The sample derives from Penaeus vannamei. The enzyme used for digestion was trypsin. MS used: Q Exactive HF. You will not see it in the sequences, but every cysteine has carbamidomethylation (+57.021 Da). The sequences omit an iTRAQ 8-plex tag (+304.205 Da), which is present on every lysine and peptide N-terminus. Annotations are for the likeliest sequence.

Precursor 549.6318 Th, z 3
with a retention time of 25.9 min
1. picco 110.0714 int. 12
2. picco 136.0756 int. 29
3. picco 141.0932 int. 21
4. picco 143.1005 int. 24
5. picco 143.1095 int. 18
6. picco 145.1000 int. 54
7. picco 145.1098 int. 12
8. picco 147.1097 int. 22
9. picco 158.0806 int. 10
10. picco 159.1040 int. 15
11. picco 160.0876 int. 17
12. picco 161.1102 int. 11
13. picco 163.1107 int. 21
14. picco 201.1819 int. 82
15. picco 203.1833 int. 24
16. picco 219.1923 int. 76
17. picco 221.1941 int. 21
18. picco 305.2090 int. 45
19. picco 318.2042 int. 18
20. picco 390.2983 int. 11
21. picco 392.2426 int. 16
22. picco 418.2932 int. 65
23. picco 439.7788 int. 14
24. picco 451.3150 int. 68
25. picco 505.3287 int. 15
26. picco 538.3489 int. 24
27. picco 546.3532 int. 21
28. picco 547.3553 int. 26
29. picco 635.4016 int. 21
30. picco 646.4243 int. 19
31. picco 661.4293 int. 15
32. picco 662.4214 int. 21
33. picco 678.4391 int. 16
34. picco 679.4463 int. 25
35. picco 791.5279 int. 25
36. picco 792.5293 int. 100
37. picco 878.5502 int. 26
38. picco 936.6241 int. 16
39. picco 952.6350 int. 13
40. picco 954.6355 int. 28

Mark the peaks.
immonium Y 136.0756, tag ion 305.2090, y3^2+ 318.2042, b1 392.2426, y1 451.3150, b2 505.3287, y2 538.3489, y3 635.4016

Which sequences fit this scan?
SLYDNDPSK, probability 0.98